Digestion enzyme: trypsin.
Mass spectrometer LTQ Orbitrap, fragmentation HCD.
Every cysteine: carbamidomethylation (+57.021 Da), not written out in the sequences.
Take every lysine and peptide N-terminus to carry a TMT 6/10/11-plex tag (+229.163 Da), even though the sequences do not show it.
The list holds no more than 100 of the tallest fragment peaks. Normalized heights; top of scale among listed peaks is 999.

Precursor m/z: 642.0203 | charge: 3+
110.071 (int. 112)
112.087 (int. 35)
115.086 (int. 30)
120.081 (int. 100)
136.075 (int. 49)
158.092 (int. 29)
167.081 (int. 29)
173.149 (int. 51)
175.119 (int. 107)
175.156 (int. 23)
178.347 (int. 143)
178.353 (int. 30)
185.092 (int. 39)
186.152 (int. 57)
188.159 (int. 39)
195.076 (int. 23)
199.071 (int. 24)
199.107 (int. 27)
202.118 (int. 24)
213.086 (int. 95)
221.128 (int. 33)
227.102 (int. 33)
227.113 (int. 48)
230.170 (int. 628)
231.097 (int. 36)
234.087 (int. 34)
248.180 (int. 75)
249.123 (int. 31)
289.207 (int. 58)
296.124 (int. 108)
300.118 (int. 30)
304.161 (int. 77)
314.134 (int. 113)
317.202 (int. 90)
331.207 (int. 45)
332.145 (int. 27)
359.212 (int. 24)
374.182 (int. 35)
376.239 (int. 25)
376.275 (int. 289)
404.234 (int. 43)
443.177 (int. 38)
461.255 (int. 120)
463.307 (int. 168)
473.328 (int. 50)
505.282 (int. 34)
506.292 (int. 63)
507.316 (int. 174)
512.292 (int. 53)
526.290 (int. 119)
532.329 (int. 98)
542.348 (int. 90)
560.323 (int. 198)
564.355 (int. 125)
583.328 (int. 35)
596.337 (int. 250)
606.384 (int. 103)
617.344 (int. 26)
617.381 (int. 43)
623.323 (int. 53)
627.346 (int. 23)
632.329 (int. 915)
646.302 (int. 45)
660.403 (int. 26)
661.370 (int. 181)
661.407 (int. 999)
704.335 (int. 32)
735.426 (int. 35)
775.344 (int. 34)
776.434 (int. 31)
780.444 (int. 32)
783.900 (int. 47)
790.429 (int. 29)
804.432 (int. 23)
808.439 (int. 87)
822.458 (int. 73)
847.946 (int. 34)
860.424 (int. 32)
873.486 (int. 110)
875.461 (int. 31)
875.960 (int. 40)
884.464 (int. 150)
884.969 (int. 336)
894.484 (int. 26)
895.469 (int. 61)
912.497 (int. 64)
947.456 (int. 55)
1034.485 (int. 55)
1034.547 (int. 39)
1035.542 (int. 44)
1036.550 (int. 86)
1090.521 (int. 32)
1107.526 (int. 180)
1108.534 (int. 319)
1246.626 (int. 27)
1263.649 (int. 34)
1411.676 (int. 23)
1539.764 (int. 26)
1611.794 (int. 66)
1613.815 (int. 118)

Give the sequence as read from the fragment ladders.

Precursor m/z = 642.0203, charge = 3+, neutral mass = 1923.039 Da.

Take water plus a proton (19.018) as the start and read the y series from the C-terminus:
y1 376.275: +357.257 = K(+229.16)
y2 463.307: +87.032 = S
y3 564.355: +101.048 = T
y4 661.407: +97.052 = P
y5 776.434: +115.027 = D
y6 873.486: +97.052 = P
Step from the final y ion to the whole peptide (MH+): 1050.56 = an unassigned stretch

b ions: N-terminus first, starting mass one proton (1.007):
b1 317.202: +316.195 = S with the terminal +229.16
b2 404.234: +87.032 = S
b3 461.255: +57.021 = G
b4 560.323: +99.068 = V
b5 661.370: +101.047 = T
b6 808.439: +147.069 = F
b7 895.469: +87.030 = S
b(n) 1263.649: +368.180 = an unassigned stretch

Across the two ladders, b 895.469 to the complement of y 873.486: 156.10 = R

Answer: the peptide is SSGVTFSRPDPTSK, with calculated mass 1923.047 Da.

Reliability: confident, 99%
Labelled peaks: 112.087 (imm R-NH3), 120.081 (imm F), 185.092 (int(PD-CO)), 199.107 (int(PT)), 213.086 (int(PD)), 221.128 (int(TF-CO)), 230.170 (tag ion), 249.123 (int(TF)), 289.207 (a1), 296.124 (int(DPT-H2O)), 314.134 (int(DPT)), 317.202 (b1), 331.207 (y4(2+)), 376.239 (a2), 376.275 (y1), 404.234 (b2), 461.255 (b3), 463.307 (y2), 506.292 (y7-H2O(2+)), 526.290 (b8(2+)), 532.329 (a4), 560.323 (b4), 564.355 (y3), 623.323 (b10-H2O(2+)), 632.329 (b10(2+)), 661.370 (b5), 661.407 (y4), 776.434 (y5), 780.444 (a6), 790.429 (b6-H2O), 804.432 (y13(2+)), 808.439 (b6), 873.486 (y6), 895.469 (b7), 1034.547 (b8-NH3), 1035.542 (b8-NH3 M+1), 1246.626 (b10-NH3), 1263.649 (b10)